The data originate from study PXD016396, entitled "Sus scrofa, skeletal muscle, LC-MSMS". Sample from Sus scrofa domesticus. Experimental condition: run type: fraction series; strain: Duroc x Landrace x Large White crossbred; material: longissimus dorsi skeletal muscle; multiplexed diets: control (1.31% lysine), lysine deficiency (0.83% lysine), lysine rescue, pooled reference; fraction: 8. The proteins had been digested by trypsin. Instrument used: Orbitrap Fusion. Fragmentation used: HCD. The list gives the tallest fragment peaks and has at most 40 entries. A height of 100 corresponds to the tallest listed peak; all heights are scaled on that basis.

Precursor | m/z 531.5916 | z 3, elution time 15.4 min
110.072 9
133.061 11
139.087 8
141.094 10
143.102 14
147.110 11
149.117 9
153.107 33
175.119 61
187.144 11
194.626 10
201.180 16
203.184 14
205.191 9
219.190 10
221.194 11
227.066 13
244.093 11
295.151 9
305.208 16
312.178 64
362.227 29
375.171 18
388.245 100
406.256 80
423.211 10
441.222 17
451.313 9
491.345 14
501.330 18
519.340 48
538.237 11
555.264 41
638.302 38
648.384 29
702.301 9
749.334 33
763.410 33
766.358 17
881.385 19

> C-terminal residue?
That is arginine (R).

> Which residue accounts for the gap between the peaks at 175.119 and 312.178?
Gap: 137.059 | Match: histidine (H) | Residue mass: 137.059

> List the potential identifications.
[+304.2054]-TLEDQM[+15.9949]NEHR
Est. probability: 99%

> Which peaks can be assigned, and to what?
110.07 [immonium H] | 175.12 [y1+] | 244.09 [internal-DQ] | 295.15 [y2-NH3+] | 312.18 [y2+] | 406.26 [b1+] | 423.21 [y3-H2O+] | 441.22 [y3+] | 491.35 [a2+] | 501.33 [b2-H2O+] | 519.34 [b2+] | 538.24 [y4-NH3+] | 555.26 [y4+] | 638.30 [y5-CH4SO+] | 648.38 [b3+] | 702.30 [y5+] | 763.41 [b4+] | 766.36 [y6-CH4SO+] | 881.39 [y7-CH4SO+]

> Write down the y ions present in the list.
y1, y2, y3, y4 and y5.

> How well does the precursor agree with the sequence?
Error -2.4 ppm vs. calculated m/z 531.5929.

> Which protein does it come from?
Myosin-7 (MYH7, P79293), residues 1251 to 1260 (not unique: other genes encoding it, 15).